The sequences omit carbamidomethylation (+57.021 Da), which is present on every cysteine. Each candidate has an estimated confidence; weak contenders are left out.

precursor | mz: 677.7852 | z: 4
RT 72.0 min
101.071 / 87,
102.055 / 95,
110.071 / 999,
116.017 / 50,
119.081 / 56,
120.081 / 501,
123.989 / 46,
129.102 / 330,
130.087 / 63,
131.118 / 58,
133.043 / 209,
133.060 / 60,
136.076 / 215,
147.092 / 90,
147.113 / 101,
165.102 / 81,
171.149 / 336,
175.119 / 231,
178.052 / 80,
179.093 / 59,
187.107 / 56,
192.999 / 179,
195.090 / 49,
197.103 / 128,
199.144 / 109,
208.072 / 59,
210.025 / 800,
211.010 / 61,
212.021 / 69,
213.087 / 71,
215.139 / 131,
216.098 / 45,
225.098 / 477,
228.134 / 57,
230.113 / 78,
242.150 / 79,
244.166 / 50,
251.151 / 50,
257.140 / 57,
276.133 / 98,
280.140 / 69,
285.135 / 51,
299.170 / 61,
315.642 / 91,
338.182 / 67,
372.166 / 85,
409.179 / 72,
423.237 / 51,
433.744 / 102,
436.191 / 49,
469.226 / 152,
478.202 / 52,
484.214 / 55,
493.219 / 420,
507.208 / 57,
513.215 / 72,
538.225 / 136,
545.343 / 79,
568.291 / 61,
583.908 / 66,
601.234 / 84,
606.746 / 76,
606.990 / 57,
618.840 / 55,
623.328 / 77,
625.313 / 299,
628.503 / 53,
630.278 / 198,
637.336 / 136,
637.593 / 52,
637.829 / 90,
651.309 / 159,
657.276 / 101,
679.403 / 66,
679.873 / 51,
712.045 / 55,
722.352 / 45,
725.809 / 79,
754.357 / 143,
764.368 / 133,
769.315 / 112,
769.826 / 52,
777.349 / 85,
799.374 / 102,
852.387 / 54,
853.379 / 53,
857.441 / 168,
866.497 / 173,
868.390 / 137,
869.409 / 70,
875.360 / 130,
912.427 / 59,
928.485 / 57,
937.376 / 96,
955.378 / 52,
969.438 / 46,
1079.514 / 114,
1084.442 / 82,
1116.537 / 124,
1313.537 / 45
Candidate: VVSHFNDCPDSHTQFCFHGTCR 0.99
Elemental formula: C114H162N36O36S3 | Calculated mass: 2707.1115 Da | Mass error: +0.1 ppm | Matched intensity: 38% | Stretches of unproven order: S3-H4, F5-D7, P9-D10, T20-C21
Peak assignments: imm H (110.071), imm F (120.081), y4 (493.219), a2 (171.149), y1 (175.119), imm C(cam) (133.043), y5 (630.278), int PDSHT (538.225), y14++ (875.360), y12++ (769.315), b2 (199.144), b7 (799.374), y10++ (657.276), y7 (937.376), y5++ (315.642), imm Q (101.071), int SHF (372.166), y6 (777.349), y8 (1084.442), y11++ (725.809), y9++ (606.746), y12+++ (513.215), y14+++ (583.908), y11+++ (484.214), y15++ (955.378), b4 (423.237), y3 (436.191), y10 (1313.537)

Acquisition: Taxonomy: Homo sapiens. The study compares the proteins secreted by human tracheal/bronchial epithelial cells (hBEC) and small airway epithelial cells (hSAEC), with and without RSV infection. It profiles both culture supernatants and isolated exosomes. A workflow set up in telomerase-immortalized cells was then applied to three independently derived primary cultures. MS/MS fragmentation: HCD.